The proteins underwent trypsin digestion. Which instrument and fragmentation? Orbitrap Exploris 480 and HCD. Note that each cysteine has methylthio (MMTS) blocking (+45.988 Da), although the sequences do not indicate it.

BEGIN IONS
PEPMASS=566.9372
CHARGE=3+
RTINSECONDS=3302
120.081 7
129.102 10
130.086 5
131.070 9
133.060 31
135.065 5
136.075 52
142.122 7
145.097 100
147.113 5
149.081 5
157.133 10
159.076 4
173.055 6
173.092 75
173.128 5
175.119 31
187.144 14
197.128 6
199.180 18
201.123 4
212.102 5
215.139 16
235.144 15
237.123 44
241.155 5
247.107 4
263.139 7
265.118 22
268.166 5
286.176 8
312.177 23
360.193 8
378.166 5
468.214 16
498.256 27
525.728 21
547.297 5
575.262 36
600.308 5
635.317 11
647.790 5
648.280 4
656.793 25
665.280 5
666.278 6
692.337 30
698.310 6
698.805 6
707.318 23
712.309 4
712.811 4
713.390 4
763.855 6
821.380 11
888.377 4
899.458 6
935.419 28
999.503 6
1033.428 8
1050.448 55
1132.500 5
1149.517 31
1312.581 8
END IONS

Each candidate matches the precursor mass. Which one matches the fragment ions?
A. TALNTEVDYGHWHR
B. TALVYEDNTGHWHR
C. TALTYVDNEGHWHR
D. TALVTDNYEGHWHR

TALTYVDNEGHWHR, choice C. The b and y ions that match come to 9 for A, 9 for B, 18 for C and 10 for D.

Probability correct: 0.99
Ions assigned:
Imm-Y	136.08
a2	145.10
b2	173.09
y1	175.12
int LT-CO	187.14
int LT-H2O	197.13
int LT	215.14
int YV-CO	235.14
int TY-CO	237.12
int TY-H2O	247.11
int YV	263.14
int TY	265.12
b3-H2O	268.17
b3	286.18
y2	312.18
int YVD	378.17
y7 2+	468.21
y3	498.26
y8 2+	525.73
y9 2+	575.26
y4	635.32
y10-H2O 2+	647.79
y10-NH3 2+	648.28
y10 2+	656.79
y5	692.34
y11-H2O 2+	698.31
y11-NH3 2+	698.81
y11 2+	707.32
y12 2+	763.86
y6	821.38
y7	935.42
y8-NH3	1033.43
y8	1050.45
y9-NH3	1132.50
y9	1149.52
y10	1312.58